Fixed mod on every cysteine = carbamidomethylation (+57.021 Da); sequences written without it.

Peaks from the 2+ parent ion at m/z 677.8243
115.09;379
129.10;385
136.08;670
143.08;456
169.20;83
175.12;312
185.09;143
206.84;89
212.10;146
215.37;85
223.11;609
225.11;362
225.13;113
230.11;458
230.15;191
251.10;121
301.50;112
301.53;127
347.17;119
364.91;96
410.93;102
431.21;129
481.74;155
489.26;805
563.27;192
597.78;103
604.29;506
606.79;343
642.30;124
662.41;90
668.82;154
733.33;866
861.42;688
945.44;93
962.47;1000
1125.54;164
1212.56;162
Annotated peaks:
175.12	y1 +R
489.26	y3 +WQ
604.29	y4 +D
733.33	y5 +E
861.42	y6 +K
431.21	y6++
962.47	y7 +T
481.74	y7++
1125.54	y8 +Y
563.27	y8++
1212.56	y9 +S
606.79	y9++
642.30	y10++ +A
143.08	b2 +AA
230.11	b3 +S
945.44	y7-NH3
597.78	y9-H2O++
212.10	b3-H2O
115.09	a2
668.82	prec-H2O++
223.11	int(SY-CO)
230.15	int(TK)
251.10	int(SY)
136.08	imm Y
Peptide call: AASYTKEDWQR 99%
Modifications: none
Precursor mass error: +2.0 ppm
Share of listed intensity explained: 82%
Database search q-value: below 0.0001
Protein: MerR family transcriptional regulator (OGH68_20370, A0ABY6ICW9)
Protein's organism: Streptomyces peucetius
Precursor neutral mass: 1353.634 Da

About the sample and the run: Derived from Streptomyces peucetius subsp. caesius. Proteolytic enzyme: trypsin. The mass spectrometer used was Q Exactive HF, with HCD as the fragmentation method.